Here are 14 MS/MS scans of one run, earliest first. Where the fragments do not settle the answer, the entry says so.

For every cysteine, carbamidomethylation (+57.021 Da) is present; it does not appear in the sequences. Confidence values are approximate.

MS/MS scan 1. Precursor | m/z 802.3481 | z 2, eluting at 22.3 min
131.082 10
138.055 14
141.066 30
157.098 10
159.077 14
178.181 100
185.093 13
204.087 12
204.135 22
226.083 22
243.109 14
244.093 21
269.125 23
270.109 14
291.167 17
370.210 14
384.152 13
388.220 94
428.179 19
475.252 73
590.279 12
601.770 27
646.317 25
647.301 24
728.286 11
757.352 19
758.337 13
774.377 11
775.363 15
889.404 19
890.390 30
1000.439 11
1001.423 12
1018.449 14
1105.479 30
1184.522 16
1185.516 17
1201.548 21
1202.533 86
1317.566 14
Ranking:
- GTQN[+0.9840]PSQDQGN[+0.9840]SPSGK | 0.95
Matched intensity: 75%
Backbone bonds with an ion: 13 of 15
Fragment matches:
388.22: y4
1202.53: y12
475.25: y5
1105.48: y11
141.07: b2-H2O
890.39: y9
601.77: y12++
647.30: y7
269.13: b3-H2O
204.14: y2
244.09: internal-QN[+0.9840]
757.35: y8-H2O
428.18: internal-QN[+0.9840]PS
291.17: y3
1185.52: y12-NH3
1184.52: y12-H2O
775.36: y8
159.08: b2
1018.45: y10
270.11: b3-NH3
370.21: y4-H2O
1317.57: y13
384.15: b4-H2O
185.09: internal-PS
758.34: y8-NH3
1001.42: y10-NH3
590.28: y6
1000.44: y10-H2O
157.10: internal-PS-CO
131.08: a2

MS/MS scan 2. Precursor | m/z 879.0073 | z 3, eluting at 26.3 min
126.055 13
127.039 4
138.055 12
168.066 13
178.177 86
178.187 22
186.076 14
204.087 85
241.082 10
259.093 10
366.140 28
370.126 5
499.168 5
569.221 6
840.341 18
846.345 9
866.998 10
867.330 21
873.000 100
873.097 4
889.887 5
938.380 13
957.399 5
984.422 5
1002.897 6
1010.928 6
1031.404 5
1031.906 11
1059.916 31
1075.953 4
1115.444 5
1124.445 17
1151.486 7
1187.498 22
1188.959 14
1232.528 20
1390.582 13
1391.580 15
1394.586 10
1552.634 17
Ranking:
- EEEEGGEGEEEDTKES[+79.9663]EEEEKK | 0.65
- EEEEGGEGEEEDT[+79.9663]KESEEEEKK | 0.15
The site of the modification is ambiguous.
Fragment matches, assuming the first:
873.00: precursor-H2O+++
1059.92: y18++
1124.45: y19++
1188.96: y20++
938.38: y15++
1031.91: y17++ 13C
241.08: b2-H2O
259.09: b2
846.35: precursor-H3PO4+++
1010.93: y18-H3PO4++
1002.90: y16++
1115.44: y19-H2O++
499.17: b4-H2O
370.13: b3-H2O
1031.40: y17++

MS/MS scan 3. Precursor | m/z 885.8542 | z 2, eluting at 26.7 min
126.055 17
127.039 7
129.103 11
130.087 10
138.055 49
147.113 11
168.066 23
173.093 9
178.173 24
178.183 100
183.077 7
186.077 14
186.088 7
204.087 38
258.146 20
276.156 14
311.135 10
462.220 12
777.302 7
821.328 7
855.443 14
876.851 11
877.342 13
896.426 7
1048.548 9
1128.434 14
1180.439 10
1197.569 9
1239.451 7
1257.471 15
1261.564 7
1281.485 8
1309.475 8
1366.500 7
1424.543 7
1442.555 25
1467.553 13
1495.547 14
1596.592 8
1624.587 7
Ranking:
- EAQGQEGEEAEEGEEK with a sodium ion in place of a proton (+21.982 Da); the site is not settled | 0.90
Fragment matches:
1442.56: y13
258.15: y2-H2O
1257.47: y11
1495.55: b14
276.16: y2
1128.43: y10
877.34: precursor-NH3++
1467.55: a14
462.22: y4
147.11: y1
876.85: precursor-H2O++
129.10: y1-H2O
130.09: y1-NH3
1180.44: b11
311.14: b3-H2O
173.09: a2
1281.49: a12
1309.48: b12
1596.59: a15
1624.59: b15
1366.50: b13
821.33: y15++
777.30: y14-NH3++
186.09: internal-QG
1424.54: y13-H2O
183.08: b2-H2O

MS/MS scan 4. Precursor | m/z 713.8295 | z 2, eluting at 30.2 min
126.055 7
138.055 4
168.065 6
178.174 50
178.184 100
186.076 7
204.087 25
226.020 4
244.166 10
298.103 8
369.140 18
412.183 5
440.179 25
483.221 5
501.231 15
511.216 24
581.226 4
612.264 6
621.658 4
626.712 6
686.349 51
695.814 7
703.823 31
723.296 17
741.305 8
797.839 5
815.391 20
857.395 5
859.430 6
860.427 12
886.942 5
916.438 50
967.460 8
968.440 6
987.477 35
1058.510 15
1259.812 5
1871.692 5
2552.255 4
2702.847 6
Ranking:
- D[-18.0106]EAAAATEPGAGAADK | 0.35
- DE[-18.0106]AAAATEPGAGAADK | 0.05
The site of the modification is ambiguous.
Fragment matches, assuming the first:
686.35: y8
916.44: y10
987.48: y11
440.18: b5
511.22: b6
815.39: y9
369.14: b4
723.30: b8-H2O
1058.51: y12
298.10: b3
741.31: b8
612.26: b7
412.18: a5
483.22: a6

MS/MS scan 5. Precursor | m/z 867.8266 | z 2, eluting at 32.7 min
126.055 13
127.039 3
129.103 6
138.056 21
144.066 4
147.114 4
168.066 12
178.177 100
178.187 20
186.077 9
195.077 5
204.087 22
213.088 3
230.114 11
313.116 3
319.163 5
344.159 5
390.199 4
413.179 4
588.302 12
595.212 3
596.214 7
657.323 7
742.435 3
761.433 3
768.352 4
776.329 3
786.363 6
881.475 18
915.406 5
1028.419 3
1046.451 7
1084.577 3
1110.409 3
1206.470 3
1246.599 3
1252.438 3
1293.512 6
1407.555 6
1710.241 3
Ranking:
- TQNSCMEES[+79.9663]PTAGDK | 0.99
Matched intensity: 25%
Backbone bonds with an ion: 6 of 14
Fragment matches:
588.30: y6
230.11: b2
1046.45: y10-H3PO4
657.32: y7-H3PO4
1407.56: y13-H3PO4
786.36: y8-H3PO4
129.10: y1-H2O
1293.51: y12-H3PO4
319.16: y3
344.16: b3
915.41: y9-H3PO4
147.11: y1
390.20: y4
413.18: b4-H2O
213.09: b2-NH3

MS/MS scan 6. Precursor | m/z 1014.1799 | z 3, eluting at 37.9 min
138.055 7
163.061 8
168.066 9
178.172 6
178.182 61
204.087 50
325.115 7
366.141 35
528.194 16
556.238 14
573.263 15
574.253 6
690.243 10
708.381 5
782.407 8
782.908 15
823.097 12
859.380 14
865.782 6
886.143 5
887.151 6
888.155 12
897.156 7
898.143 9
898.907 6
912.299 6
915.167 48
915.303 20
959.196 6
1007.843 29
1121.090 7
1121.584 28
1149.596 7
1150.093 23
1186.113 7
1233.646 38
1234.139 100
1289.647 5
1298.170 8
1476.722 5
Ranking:
- QTSQQPAGPPAQQRPPPQ[+0.9840]GGPPQPGPGPQR with an M+1 precursor | 0.30
- Q[+0.9840]TSQQPAGPPAQQRPPPQ[+0.9840]GGPPQPGPGPQR | 0.05
A deamidated peptide is hard to tell from a heavier isotope of the unmodified one.
Fragment matches, assuming the first:
1234.14: y25++
1007.84: precursor-H2O+++
1121.58: y22++
1150.09: y23++
782.91: y16++
573.26: b5
556.24: b5-NH3
1298.17: y26++
708.38: y7
1289.65: y26-NH3++

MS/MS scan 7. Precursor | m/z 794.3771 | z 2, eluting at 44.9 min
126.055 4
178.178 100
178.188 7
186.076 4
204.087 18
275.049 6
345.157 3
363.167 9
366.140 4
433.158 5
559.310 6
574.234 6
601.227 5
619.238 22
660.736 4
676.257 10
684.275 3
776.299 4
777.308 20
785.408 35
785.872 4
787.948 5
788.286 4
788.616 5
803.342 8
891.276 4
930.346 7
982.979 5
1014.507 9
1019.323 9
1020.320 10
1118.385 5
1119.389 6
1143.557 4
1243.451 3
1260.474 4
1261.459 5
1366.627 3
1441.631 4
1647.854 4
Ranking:
- DLSEETQPEPTDVK | 0.75
Fragment matches:
785.41: y7
1014.51: y9
803.34: b7
559.31: y5
574.23: b5
1441.63: b13
1143.56: y10
785.87: precursor-NH3++

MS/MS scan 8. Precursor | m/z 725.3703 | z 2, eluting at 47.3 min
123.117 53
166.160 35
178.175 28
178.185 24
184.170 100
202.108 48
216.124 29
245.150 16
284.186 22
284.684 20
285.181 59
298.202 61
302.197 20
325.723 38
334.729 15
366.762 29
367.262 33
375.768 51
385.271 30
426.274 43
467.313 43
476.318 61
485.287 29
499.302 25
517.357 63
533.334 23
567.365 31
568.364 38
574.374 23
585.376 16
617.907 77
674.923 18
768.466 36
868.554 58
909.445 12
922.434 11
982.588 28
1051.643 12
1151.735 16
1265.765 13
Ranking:
- VLSEVCGQDITTK | 0.60
Fragment matches:
922.43: y8

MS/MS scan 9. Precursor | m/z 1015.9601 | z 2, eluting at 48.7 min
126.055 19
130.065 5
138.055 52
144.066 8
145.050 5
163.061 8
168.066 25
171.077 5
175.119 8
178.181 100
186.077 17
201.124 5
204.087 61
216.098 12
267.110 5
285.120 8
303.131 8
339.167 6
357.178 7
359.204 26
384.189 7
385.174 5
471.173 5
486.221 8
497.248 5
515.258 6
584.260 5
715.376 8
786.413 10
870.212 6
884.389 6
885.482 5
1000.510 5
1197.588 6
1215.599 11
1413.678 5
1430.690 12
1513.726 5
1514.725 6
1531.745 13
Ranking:
- QSSVTSQSQDVASLSS[+79.9663]PSR | 0.85
- QSSVTSQSQDVASLS[+79.9663]SPSR | 0.10
The site of the modification is ambiguous.
Matched intensity: 30%
Backbone bonds with an ion: 5 of 18
Fragment matches, assuming the first:
359.20: y3
1531.75: y15-H3PO4
216.10: b2
1430.69: y14-H3PO4
1215.60: y12-H3PO4
786.41: y8-H3PO4
715.38: y7-H3PO4
285.12: b3-H2O
303.13: b3
486.22: b5-NH3
175.12: y1
384.19: b4-H2O
884.39: y8
515.26: y5-H3PO4
385.17: b4-NH3
885.48: y9-H3PO4
1000.51: y10-H3PO4

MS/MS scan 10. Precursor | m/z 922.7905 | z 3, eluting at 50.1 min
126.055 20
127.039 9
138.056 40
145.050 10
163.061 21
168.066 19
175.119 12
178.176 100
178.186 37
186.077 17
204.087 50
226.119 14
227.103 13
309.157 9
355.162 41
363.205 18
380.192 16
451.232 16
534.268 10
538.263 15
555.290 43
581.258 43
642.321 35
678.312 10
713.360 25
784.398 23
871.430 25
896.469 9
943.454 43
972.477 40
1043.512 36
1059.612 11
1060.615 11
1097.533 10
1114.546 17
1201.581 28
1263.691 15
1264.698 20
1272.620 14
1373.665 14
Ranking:
- PEPQQPPPAPGPGAATASAATSAASPGPER with an M+1 precursor | 0.90
Matched intensity: 48%
Backbone bonds with an ion: 13 of 29
Fragment matches:
555.29: y5
355.16: internal-EPQ
972.48: y10
1043.51: y11
642.32: y6
1201.58: y13
871.43: b8
713.36: y7
784.40: y8
363.21: internal-PPPA
1114.55: y12
451.23: internal-PQQP
380.19: internal-PGPGA
538.26: y5-NH3
1373.67: y15
1272.62: y14
226.12: internal-APG
227.10: b2
175.12: y1
1097.53: y12-NH3
309.16: internal-PGPG

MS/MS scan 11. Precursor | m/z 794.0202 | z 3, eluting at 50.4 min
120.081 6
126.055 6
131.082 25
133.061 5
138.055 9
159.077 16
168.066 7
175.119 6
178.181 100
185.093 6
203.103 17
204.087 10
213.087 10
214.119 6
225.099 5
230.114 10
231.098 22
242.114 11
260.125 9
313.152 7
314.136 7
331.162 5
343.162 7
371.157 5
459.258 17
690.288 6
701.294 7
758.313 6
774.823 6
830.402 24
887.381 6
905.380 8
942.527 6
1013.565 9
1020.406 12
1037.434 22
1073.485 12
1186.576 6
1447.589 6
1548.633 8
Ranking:
- SATETTQLTADSHPSYHTDGFN | 0.90
Matched intensity: 33%
Backbone bonds with an ion: 7 of 21
Fragment matches:
131.08: a2
1037.43: y9
159.08: b2
1020.41: y9-NH3
242.11: b3-H2O
260.13: b3
1548.63: y14
701.29: internal-PSYHTD
313.15: internal-TTQ-H2O
120.08: Imm-F
1447.59: y13
690.29: y6
774.82: y14++
133.06: y1
331.16: internal-TTQ
371.16: b4-H2O

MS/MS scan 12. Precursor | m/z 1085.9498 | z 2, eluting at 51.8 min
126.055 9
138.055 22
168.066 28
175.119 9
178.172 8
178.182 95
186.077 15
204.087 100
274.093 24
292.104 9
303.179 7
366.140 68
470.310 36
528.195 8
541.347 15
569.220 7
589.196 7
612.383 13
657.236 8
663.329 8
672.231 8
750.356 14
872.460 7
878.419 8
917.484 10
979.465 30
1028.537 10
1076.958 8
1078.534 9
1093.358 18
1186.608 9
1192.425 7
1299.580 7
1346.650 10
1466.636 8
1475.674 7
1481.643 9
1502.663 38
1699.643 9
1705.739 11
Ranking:
- CESQ[-17.0265]TTCNEVTQSSCIQR | 0.70
Fragment matches:
979.47: y8
1093.36: b9
750.36: y6
1078.53: y9
1481.64: y12
175.12: y1
672.23: b6-H2O
663.33: y5
878.42: y7
303.18: y2
589.20: b5
1192.43: b10

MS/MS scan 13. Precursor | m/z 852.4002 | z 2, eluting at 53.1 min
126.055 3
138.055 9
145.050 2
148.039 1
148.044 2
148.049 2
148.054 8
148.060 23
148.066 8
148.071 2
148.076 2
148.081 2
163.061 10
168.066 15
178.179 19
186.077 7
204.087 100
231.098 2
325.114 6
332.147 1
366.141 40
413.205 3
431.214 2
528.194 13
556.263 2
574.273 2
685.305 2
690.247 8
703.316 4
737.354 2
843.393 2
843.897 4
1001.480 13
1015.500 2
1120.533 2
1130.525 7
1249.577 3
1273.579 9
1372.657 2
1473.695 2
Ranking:
- TETVE[+14.0157]EPLEEDEAAK | 0.40
Fragment matches:
1001.48: y9
1273.58: y11
1130.53: y10
843.90: precursor-H2O++ 13C
703.32: b6
413.21: b4-H2O
231.10: b2
685.31: b6-H2O
556.26: b5-H2O
431.21: b4
1473.70: y13
843.39: precursor-H2O++
737.35: y13++
574.27: b5
1372.66: y12
332.15: b3

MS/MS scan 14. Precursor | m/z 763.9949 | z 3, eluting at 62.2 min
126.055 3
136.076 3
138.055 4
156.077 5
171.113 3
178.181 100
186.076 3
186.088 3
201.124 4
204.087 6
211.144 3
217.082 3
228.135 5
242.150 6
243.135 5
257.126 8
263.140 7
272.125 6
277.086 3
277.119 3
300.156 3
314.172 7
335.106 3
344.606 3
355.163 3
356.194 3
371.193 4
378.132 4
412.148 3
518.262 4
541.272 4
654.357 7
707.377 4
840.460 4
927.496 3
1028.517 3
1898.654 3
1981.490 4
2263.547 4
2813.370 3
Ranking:
- M[+15.9949]ETYCNSGSTDTSSVINAVTH | 0.99
Matched intensity: 17%
Backbone bonds with an ion: 9 of 20
Fragment matches:
257.13: y2
654.36: y6
156.08: y1
840.46: y8
378.13: b3
541.27: y5
356.19: y3
277.09: b2
136.08: Imm-Y
927.50: y9

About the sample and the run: Conditions of this sample: organism: Mus musculus; material: brain; treatment: fucosidase. enzyme=trypsin. The peptide ions were fragmented by HCD; the mass spectrometer was Orbitrap Fusion Lumos.